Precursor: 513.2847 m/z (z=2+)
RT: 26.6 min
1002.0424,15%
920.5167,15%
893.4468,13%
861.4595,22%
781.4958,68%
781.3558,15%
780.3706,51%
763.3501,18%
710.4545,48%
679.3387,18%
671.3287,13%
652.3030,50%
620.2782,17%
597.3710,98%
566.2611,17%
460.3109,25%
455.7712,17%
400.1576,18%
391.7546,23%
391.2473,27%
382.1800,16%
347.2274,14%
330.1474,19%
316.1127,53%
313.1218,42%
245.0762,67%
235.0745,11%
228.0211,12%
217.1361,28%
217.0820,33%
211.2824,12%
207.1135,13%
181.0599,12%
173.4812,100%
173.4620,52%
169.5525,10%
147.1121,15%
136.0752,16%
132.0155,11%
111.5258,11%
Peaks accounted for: y1 +K (147.1121), y3 +TV (347.2274), y4 +L (460.3109), y5 +H (597.3710), y6 +I (710.4545), y7 +A (781.4958), y7 2+ (391.2473), y8 2+ +E (455.7712), b2 +DE (245.0762), b3 +A (316.1127), b5 +IH (566.2611), b6 +L (679.3387), a2 (217.0820)
Proposed sequence: DEAIHLTVK
Match probability: 0.99
Could also be: -
Modified residues: none | Formula: C45H76N12O15 | Theoretical neutral mass: 1024.5553 Da | Error: -0.5 ppm | Intensity explained: 44% | Backbone bonds with an ion: 7 of 8 | From protein: Proteasome subunit alpha type (pre6, B6K6H4) | Position in protein: 185-193 | Taxon: Schizosaccharomyces japonicus | Precursor neutral mass: 1024.555 Da | Stretches of unproven order: T7-V8

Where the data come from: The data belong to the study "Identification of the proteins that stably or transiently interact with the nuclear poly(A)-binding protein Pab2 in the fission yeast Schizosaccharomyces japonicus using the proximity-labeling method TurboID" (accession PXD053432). Organism: Schizosaccharomyces japonicus. The sample: material: vegetative cells; genotype: Pab2-TurboID fusion; treatment: bait: Pab2-TurboID proximity labeling; extract: streptavidin enrichment of biotinylated proteins. Protease for the digest: trypsin. Instrument used: Orbitrap Fusion. Fragmentation used: HCD.